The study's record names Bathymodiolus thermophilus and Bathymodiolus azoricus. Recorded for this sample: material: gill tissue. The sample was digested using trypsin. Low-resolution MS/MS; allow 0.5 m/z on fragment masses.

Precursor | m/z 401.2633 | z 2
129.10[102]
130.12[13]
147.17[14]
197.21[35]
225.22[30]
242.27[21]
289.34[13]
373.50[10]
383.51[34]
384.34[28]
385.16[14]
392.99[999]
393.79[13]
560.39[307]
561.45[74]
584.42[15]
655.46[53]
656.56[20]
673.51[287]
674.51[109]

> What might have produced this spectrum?
- KISAIAAK (firm)

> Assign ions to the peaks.
147.17: y(1), 560.39: y(6), 673.51: y(7), 242.27: b(2), 584.42: b(6), 129.10: y(1)-H2O, 225.22: b(2)-NH3, 561.45: y(6) 13C, 674.51: y(7) 13C